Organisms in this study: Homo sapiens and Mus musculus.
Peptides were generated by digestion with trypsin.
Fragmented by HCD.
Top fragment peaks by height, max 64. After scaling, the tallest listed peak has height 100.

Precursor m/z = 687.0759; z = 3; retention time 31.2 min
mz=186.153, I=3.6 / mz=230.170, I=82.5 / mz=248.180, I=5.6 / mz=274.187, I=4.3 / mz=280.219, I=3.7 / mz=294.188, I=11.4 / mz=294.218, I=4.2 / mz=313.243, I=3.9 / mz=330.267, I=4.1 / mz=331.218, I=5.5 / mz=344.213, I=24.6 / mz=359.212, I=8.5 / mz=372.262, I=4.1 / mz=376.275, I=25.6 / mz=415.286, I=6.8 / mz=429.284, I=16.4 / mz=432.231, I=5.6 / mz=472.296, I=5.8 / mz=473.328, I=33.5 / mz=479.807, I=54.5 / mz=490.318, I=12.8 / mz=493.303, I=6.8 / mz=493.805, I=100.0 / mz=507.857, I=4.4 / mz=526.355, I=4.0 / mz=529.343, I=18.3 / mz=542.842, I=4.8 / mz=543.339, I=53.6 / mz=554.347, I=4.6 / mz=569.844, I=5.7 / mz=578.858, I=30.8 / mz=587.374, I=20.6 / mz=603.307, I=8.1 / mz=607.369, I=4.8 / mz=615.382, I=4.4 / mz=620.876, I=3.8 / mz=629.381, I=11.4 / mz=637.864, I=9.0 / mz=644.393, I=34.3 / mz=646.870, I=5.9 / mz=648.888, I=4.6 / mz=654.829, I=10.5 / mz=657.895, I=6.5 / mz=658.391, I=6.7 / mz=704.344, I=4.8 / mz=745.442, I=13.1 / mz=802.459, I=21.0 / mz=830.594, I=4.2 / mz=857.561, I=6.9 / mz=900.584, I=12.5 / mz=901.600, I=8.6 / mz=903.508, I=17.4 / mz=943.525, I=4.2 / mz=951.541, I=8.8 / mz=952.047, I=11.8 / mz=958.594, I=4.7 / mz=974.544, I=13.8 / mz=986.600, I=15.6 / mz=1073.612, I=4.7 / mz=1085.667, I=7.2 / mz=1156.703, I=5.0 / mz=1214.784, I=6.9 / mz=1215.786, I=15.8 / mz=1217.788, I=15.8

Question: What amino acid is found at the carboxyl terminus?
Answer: Lysine, written K.

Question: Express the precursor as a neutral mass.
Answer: The neutral mass is 2058.206 Da, from (m/z − 1.00728) × 3.

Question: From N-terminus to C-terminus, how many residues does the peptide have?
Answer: Its length is 14 residues.

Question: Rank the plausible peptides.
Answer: [TMT6plex]-K[TMT6plex]VGNEVATGTGPNK[TMT6plex]
Assignment confidence: very strong, 99%

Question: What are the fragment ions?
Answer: 493.805 = b5^2, 230.170 = whole tag, 543.339 = b6^2, 644.393 = y4, 578.858 = b7^2, 376.275 = y1, 802.459 = y6, 587.374 = y3, 903.508 = y7, 429.284 = b4^2, 986.600 = b5, 974.544 = y8, 745.442 = y5, 490.318 = y2, 294.188 = y3^2, 629.381 = b8^2, 1085.667 = b6, 857.561 = b4, 658.391 = b9^2+i, 657.895 = b9^2, 1156.703 = b7, 1073.612 = y9, 648.888 = b9-H2O^2, 294.218 = b1^2, 372.262 = b3^2

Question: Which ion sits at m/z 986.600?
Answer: The peak at m/z 986.600 is b5: the first 5 residues (KVGNE), charge 1+.